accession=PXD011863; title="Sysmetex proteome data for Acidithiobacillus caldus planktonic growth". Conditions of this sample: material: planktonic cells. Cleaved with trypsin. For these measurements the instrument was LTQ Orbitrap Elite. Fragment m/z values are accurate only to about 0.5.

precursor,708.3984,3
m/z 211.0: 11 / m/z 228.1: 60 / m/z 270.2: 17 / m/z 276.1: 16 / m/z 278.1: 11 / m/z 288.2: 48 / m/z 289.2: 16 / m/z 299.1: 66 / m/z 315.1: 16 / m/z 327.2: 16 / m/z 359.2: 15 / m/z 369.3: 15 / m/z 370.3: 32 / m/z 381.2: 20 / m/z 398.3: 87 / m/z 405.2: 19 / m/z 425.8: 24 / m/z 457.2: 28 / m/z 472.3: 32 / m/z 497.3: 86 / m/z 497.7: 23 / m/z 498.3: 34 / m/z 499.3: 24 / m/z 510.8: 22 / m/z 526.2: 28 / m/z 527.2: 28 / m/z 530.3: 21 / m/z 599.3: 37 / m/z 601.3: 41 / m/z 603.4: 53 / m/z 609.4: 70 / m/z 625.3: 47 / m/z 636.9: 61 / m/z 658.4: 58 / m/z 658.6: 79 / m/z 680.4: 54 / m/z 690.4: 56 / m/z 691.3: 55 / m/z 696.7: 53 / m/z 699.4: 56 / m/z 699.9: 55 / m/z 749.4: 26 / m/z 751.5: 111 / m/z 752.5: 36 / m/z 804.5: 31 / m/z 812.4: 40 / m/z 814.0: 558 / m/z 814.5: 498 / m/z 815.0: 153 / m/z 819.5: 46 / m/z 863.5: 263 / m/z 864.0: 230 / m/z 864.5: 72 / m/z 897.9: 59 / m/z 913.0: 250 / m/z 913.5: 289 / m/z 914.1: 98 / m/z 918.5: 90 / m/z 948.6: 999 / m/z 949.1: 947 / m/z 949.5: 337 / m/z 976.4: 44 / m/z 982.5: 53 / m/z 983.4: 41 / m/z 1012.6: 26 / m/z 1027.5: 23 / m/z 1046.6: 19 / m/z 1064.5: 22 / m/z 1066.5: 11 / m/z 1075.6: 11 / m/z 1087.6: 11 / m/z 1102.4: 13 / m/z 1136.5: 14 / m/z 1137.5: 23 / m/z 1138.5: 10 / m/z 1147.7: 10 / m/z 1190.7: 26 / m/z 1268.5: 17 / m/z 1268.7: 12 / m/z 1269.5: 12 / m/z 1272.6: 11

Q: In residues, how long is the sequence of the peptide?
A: Its length is 19 residues.

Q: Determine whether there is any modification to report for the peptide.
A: No, nothing to report.

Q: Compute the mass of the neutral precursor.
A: 2122.173 Da, obtained as 3 × (m/z − 1.00728).

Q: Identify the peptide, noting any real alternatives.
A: VQAVVPDNTTARELILDLR, 99%

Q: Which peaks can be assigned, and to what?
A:
- 228.1: b2
- 288.2: y2
- 299.1: b3
- 398.3: b4
- 497.3: b5
- 804.5: b15^2
- 814.0: y14^2
- 863.5: y15^2
- 913.0: y16^2
- 918.5: b17^2
- 948.6: y17^2
- 1012.6: y18^2

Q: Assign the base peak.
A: The annotation at m/z 948.6 is y17^2, which stands for the last 17 residues (AVVPDNTTARELILDLR), charge 2+.

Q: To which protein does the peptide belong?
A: Uncharacterized protein (BAE27_05780, A0A1E7YNI3), residues 27 to 45.

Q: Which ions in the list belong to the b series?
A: b2, b3, b4, b5, b15 and b17.